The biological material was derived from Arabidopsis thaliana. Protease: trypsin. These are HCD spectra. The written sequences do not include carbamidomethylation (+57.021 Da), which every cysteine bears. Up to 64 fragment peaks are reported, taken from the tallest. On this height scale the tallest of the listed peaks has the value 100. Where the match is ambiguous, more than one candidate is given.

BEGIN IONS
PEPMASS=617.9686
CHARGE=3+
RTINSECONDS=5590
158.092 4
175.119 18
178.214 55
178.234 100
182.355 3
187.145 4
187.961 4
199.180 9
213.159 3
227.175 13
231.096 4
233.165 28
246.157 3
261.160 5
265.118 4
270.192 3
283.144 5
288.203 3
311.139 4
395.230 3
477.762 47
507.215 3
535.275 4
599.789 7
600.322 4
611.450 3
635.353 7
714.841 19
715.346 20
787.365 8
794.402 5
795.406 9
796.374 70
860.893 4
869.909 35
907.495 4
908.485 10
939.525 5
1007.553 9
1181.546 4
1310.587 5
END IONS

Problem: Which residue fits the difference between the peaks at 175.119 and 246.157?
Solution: For a gap of 71.038, the match is alanine (A), with residue mass 71.037.

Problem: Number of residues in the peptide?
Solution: Residue count: 14.

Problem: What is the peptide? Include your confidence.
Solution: IFYTEEDYREFLAR (confidence 0.99)

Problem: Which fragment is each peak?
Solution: y12^2 = 796.374; y7^2 = 477.762; y13^2 = 869.909; a2 = 233.165; y11^2 isotope = 715.346; y11^2 = 714.841; y1 = 175.119; y12-H2O^2 = 787.365; y5 = 635.353; b2 = 261.160; internal-FY-CO = 283.144; y8^2 = 535.275; y1-NH3 = 158.092; internal-TE = 231.096; internal-YT = 265.118; internal-FY = 311.139; y2 = 246.157

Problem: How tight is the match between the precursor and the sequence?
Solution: The computed m/z is 617.9686; the error is therefore 0.0 ppm.

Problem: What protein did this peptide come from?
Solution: Trihelix transcription factor GT-1 (GT-1, Q9FX53), residues 363 to 376; number of other genes with the same peptide: 1.

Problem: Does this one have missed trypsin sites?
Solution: The peptide has 1, after R9.